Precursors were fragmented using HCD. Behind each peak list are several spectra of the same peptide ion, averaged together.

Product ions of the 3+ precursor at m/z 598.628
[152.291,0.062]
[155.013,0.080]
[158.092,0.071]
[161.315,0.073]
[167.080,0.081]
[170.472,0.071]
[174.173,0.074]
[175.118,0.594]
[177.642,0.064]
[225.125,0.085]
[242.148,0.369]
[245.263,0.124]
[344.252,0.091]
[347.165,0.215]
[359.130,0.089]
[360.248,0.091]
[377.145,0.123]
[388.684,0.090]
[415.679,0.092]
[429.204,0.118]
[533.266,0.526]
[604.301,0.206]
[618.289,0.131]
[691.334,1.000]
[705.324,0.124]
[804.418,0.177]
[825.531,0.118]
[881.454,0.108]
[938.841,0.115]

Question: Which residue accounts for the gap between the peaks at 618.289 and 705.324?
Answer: Delta = 87.035; match: serine (S) (residue mass 87.032).

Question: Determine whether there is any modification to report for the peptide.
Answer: Reportable modification: yes; oxidation on M3.

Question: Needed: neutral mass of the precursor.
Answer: (m/z − 1.00728) × 3 = 1792.862 Da.

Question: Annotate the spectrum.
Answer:
175.118,y1
347.165,y3
533.266,y5
604.301,y6
691.334,y7
804.418,y8
242.148,b2
618.289,b5
705.324,b6
158.092,y1-NH3
429.204,y4-NH3
225.125,b2-NH3
359.130,internal-QM[Oxidation]T-H2O
377.145,internal-QM[Oxidation]T

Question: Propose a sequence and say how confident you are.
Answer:
1) IQM[Oxidation]TQSPSTLSASVGDR (confidence 99%)

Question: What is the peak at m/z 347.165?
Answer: The identity of the m/z 347.165 peak is y3: the last 3 residues (GDR), charge 1+.

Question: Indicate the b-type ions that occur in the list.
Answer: b2, b5 and b6.

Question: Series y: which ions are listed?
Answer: y1, y3, y5, y6, y7 and y8.

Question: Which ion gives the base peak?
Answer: m/z 691.334 is assigned as y7, that is, the last 7 residues (SASVGDR), charge 1+.